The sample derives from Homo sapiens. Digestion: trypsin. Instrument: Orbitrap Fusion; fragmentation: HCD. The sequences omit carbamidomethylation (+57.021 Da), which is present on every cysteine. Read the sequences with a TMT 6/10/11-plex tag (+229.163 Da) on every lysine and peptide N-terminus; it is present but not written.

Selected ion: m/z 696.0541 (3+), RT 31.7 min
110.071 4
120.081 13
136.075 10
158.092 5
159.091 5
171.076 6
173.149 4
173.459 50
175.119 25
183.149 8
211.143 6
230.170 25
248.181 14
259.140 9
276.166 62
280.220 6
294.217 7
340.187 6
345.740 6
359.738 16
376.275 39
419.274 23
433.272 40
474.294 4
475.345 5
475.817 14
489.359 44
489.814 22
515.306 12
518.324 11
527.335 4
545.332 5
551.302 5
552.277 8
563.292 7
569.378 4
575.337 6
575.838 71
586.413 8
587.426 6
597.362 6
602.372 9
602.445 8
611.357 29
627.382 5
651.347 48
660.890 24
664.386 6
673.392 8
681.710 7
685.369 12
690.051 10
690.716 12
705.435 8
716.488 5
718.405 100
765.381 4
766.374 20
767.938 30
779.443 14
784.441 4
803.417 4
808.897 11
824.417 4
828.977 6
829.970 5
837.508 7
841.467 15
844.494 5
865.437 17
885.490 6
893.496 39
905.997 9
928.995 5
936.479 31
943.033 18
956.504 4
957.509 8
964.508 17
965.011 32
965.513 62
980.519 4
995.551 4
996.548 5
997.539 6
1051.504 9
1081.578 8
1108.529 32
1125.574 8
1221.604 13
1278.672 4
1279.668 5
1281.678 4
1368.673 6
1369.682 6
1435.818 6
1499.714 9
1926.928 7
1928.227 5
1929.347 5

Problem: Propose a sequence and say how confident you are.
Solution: KMFLGDAVDVFETR, 99%

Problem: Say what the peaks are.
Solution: 175.119 is y(1) +R, 276.166 is y(2) +T, 552.277 is y(4) +FE, 651.347 is y(5) +V, 766.374 is y(6) +D, 865.437 is y(7) +V, 936.479 is y(8) +A, 1051.504 is y(9) +D, 1108.529 is y(10) +G, 1221.604 is y(11) +L, 1368.673 is y(12) +F, 1499.714 is y(13) +M, 587.426 is b(1) +K, 294.217 is b(1)++, 359.738 is b(2)++ +M, 433.272 is b(3)++ +F, 489.814 is b(4)++ +L, 518.324 is b(5)++ +G, 575.838 is b(6)++ +D, 611.357 is b(7)++ +A, 660.890 is b(8)++ +V, 718.405 is b(9)++ +D, 767.938 is b(10)++ +V, 841.467 is b(11)++ +F, 905.997 is b(12)++ +E, 158.092 is y(1)-NH3, 259.140 is y(2)-NH3, 690.051 is prec-H2O+++, 120.081 is F immonium, 230.170 is cleaved tag, 1369.682 is y(12) 13C

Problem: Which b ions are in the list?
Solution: b1, b2, b3, b4, b5, b6, b7, b8, b9, b10, b11 and b12.

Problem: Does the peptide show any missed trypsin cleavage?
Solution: No cut occurred after K1, so the count is 1.

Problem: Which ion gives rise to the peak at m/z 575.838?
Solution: The peak at m/z 575.838 is the ion b(6)++, which here means the first 6 residues (KMFLGD), charge 2+.

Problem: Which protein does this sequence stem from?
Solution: Nucleoporin p58/p45 (NUP58, Q9BVL2), residues 422 to 435.